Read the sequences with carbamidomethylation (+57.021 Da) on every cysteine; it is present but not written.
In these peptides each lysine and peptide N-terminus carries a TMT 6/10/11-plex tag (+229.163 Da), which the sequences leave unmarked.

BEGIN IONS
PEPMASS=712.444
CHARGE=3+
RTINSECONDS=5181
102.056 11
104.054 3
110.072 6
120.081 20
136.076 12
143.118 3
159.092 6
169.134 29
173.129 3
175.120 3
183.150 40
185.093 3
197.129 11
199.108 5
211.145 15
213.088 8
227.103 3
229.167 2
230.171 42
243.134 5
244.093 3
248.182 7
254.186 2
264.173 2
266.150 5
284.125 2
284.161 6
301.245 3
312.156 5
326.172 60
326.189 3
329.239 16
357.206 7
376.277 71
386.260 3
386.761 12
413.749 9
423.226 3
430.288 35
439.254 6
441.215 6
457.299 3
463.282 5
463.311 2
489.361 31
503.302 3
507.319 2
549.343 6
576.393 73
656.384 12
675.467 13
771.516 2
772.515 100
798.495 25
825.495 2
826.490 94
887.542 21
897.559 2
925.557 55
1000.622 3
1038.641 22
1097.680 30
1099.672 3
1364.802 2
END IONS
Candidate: VTPEGIVLPLDPVSLK
Reliability: firm, 99%
Mods: only the fixed ones
Formula: C94[13C]8H173N19[15N]2O27
Explained intensity: 87%
Bonds covered: 13 of 15
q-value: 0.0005
Protein: Complement C3 (LOC100700974, A0A669DMD7)
Neutral mass: 2134.310 Da
Residues whose order the peaks leave open: P3-E4, G5-I6
Identified fragments: {"imm(E)": 102.056, "int PV-CO": 169.134, "int LP-CO": 183.150, "int DP-CO": 185.093, "int PV": 197.129, "int TP": 199.108, "int LP": 211.145, "int DP": 213.088, "int PE": 227.103, "tag ion": 230.171, "int PVS-H2O": 266.150, "int PEG": 284.125, "int PVS": 284.161, "a(1)": 301.245, "int DPV": 312.156, "int PLD": 326.172, "b(1)": 329.239, "y(1)": 376.277, "y(5)++": 386.761, "int PLDP": 423.226, "b(2)": 430.288, "int LPLD": 439.254, "y(2)": 489.361, "y(8)++": 549.343, "y(3)": 576.393, "b(4)": 656.384, "y(4)": 675.467, "y(5)": 772.515, "a(6)": 798.495, "b(6)": 826.490, "y(6)": 887.542, "a(7)": 897.559, "b(7)": 925.557, "y(7)": 1000.622, "b(8)": 1038.641, "y(8)": 1097.680}

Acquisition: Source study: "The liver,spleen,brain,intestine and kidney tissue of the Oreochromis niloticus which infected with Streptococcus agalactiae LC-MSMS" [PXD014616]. Sample: Oreochromis niloticus niloticus. Digestion enzyme: trypsin. Spectra were acquired by HCD fragmentation; the instrument was Q Exactive.